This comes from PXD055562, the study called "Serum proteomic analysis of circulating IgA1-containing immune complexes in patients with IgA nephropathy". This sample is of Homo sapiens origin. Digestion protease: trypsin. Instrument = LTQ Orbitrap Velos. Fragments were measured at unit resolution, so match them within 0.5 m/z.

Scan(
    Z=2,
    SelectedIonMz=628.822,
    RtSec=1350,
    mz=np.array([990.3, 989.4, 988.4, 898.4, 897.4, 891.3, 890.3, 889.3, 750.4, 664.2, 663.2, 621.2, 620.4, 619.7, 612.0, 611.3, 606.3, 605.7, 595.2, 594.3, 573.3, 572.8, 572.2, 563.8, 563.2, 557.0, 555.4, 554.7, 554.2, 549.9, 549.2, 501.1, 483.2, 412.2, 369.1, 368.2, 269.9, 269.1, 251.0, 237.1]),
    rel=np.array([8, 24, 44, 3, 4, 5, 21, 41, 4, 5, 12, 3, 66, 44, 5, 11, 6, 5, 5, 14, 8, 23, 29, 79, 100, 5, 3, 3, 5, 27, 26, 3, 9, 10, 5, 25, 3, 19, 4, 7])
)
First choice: SGNTFRPEVHL [very high, 99%]
Molecular formula: C55H85N17O17; Calculated monoisotopic mass: 1255.6309 Da; Intensity explained: 53%; Bond coverage: 7 of 10; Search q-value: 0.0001; Measured neutral mass: 1255.629 Da; Cleavage: one end was not made by the enzyme; Residues whose order the peaks leave open: S1-G2, N3-T4, P7-E8
Interpreted peaks: 269.1 -> y2 | 368.2 -> y3 | 594.3 -> y5 | 750.4 -> y6 | 897.4 -> y7 | 557.0 -> y9++ | 663.2 -> b6 | 889.3 -> b8 | 988.4 -> b9 | 563.2 -> b10++ | 251.0 -> y2-H2O | 619.7 -> precursor-H2O++ | 369.1 -> y3 M+1 | 595.2 -> y5 M+1 | 664.2 -> b6 M+1 | 890.3 -> b8 M+1 | 898.4 -> y7 M+1 | 989.4 -> b9 M+1